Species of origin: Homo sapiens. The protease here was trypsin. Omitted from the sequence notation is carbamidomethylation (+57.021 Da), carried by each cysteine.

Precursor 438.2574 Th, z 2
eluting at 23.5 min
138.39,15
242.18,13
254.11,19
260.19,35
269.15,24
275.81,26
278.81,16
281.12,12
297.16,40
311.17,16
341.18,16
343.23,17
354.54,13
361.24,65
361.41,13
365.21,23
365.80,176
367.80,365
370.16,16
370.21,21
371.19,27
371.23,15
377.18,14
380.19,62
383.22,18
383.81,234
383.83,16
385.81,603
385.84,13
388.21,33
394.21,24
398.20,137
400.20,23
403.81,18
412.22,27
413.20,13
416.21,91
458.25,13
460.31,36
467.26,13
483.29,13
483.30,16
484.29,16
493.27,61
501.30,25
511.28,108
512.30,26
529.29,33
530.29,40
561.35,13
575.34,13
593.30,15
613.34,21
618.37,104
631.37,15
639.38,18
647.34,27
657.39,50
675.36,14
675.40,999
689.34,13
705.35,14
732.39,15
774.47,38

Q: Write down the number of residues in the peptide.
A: 8 residues in total.

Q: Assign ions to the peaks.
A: 260.19 y2 | 460.31 y4 | 561.35 y5 | 675.40 y6 | 416.21 b4 | 242.18 y2-H2O | 657.39 y6-H2O | 297.16 b3-H2O | 398.20 b4-H2O | 388.21 a4

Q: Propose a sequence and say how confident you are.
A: LSNTTVIK
Confidence: 90%
Not ruled out: LSNTVTIK [5%]
The peaks leave doubt about the order of one residue pair.

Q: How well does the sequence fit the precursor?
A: By calculation the m/z is 438.2635, which means an error of -13.8 ppm.

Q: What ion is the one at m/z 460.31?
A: Identity of m/z 460.31: y4 - the last 4 residues (TVIK), charge 1+.

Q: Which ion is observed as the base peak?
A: It is y6 at m/z 675.40: the last 6 residues (NTTVIK), charge 1+.